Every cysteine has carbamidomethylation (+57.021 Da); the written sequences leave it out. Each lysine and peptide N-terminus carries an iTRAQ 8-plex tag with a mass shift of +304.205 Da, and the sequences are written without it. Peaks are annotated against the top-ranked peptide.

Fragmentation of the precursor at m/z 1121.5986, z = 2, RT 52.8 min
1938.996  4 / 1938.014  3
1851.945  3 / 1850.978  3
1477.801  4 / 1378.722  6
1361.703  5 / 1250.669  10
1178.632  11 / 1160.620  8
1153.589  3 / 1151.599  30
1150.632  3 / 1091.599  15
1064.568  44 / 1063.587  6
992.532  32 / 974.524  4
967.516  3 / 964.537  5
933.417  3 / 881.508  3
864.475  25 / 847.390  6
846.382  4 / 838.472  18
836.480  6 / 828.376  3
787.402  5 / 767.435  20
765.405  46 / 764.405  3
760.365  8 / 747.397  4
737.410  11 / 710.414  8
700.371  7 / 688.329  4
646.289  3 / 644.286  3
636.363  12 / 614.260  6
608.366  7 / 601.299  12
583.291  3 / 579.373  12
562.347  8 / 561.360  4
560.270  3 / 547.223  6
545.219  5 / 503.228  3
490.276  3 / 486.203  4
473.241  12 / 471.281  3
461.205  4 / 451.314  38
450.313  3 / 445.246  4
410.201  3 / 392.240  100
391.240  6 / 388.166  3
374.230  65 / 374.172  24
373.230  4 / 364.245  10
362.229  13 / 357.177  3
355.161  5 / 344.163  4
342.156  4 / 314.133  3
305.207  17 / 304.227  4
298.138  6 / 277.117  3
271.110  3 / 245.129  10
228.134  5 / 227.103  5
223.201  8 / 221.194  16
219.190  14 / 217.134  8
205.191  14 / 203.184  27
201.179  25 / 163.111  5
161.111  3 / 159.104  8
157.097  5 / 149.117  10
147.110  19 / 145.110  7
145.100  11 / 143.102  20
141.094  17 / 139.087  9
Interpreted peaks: y1 = 451.314, y2 = 579.373, y3 = 710.414, y4 = 767.435, y5 = 838.472, y6 = 967.516, y7 = 1064.568, y8 = 1151.599, y9 = 1250.669, y10 = 1378.722, y11 = 1477.801, b1 = 392.240, b3 = 636.363, b4 = 765.405, b5 = 864.475, b6 = 992.532, b7 = 1091.599, b8 = 1178.632, y2-H2O = 561.360, y2-NH3 = 562.347, y10-NH3 = 1361.703, b2-H2O = 471.281, b4-H2O = 747.397, b6-H2O = 974.524, b8-H2O = 1160.620, a1 = 364.245, a3 = 608.366, a4 = 737.410, a5 = 836.480, a6 = 964.537, a8 = 1150.632, int PF-CO = 217.134, int PE = 227.103, int VQ = 228.134, int PF = 245.129, int FE = 277.117, int PEA = 298.138, int SPE = 314.133, int PEAG = 355.161, int EVQ = 357.177, int PFE = 374.172, int AGMQ = 388.166, int PFEV = 473.241, int PEAGM = 486.203, int PFEVQ = 601.299, int PEAGMQ = 614.260
Candidate: SPFEVQVSPEAGMQK, probability 0.99
Share of listed intensity explained: 58%
Bonds covered: 13 of 14
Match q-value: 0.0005
Precursor neutral mass: 2241.183 Da

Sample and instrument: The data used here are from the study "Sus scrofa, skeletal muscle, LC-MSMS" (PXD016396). Taxonomy: Sus scrofa domesticus. Muscle lysed in SDS/urea buffer with PMSF, reduced with TCEP, alkylated with iodoacetamide, trypsin digested, iTRAQ 8-plex labelled, pooled and fractionated; nano-LC-MS/MS on an Orbitrap instrument. Sample details: run type: fraction series; strain: Duroc x Landrace x Large White crossbred; material: longissimus dorsi skeletal muscle; multiplexed diets: control (1.31% lysine), lysine deficiency (0.83% lysine), lysine rescue, pooled reference; fraction: 14. Proteins were subjected to digestion with trypsin. Precursors were fragmented using HCD; instrument: Orbitrap Fusion.